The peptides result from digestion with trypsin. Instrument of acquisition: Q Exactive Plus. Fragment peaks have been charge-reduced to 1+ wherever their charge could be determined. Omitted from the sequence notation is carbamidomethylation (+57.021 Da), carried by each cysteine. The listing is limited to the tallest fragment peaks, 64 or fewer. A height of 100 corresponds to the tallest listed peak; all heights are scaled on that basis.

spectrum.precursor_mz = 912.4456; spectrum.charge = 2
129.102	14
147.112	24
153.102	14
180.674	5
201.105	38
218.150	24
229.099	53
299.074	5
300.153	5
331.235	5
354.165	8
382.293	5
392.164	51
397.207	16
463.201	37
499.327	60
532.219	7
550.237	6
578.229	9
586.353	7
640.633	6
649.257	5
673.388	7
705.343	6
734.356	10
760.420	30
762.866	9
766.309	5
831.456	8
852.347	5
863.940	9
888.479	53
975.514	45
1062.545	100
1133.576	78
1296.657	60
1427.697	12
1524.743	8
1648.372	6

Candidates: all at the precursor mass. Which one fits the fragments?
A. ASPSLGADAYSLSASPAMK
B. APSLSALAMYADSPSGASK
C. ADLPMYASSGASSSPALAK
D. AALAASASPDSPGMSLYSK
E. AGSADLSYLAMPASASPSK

C (ADLPMYASSGASSSPALAK).

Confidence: almost certain, 99%
Fragment matches: 129.102 = y1-H2O; 147.112 = y1; 201.105 = internal-PM-CO; 218.150 = y2; 229.099 = internal-PM; 300.153 = b3; 331.235 = y3; 392.164 = internal-PMY; 397.207 = b4; 463.201 = internal-PMYA; 499.327 = y5; 550.237 = internal-PMYAS; 586.353 = y6; 673.388 = y7; 705.343 = y15-H2O²⁺; 760.420 = y8; 762.866 = y16²⁺; 831.456 = y9; 888.479 = y10; 975.514 = y11; 1062.545 = y12; 1133.576 = y13; 1296.657 = y14; 1427.697 = y15; 1524.743 = y16